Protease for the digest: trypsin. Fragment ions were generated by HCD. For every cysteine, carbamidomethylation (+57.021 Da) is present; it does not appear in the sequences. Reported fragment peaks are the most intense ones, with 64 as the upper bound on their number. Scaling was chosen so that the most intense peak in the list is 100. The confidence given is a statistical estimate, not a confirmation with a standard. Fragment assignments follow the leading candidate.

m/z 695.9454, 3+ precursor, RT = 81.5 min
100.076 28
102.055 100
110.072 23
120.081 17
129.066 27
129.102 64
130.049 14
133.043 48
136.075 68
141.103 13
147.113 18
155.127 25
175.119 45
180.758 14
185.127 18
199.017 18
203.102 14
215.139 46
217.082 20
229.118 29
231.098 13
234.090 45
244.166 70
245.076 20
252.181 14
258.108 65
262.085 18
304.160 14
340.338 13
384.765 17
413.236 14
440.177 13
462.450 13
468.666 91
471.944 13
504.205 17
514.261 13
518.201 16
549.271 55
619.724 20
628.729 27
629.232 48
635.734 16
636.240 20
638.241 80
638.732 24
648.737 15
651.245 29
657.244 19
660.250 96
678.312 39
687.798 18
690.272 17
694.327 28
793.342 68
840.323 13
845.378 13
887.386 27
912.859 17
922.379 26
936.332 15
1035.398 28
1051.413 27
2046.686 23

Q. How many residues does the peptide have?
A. The peptide has 17 residues.

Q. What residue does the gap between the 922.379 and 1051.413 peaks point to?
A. The gap is 129.034, which matches glutamate (E), residue mass 129.043.

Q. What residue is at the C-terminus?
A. The residue is lysine (K).

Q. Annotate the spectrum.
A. 147.113: y1, 244.166: y2, 549.271: y5, 678.312: y6, 793.342: y7, 922.379: y8, 1051.413: y9, 912.859: y15^2, 262.085: b2, 936.332: b7, 468.666: b7^2, 1035.398: b8, 518.201: b8^2, 129.102: y1-18, 638.241: b10-18^2, 133.043: a1, 234.090: a2, 690.272: parent-17^3, 102.055: imm. E, 110.072: imm. H, 120.081: imm. F

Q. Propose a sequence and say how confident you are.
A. CTFCHTEVEEDESAM[+15.9949]PK
P(correct): 0.99

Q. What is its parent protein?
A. General transcription factor IIE subunit 1 (GTF2E1, P29083), residues 154 to 170.

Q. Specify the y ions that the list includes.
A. y1, y2, y5, y6, y7, y8, y9 and y15.

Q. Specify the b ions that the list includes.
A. b2, b7 and b8.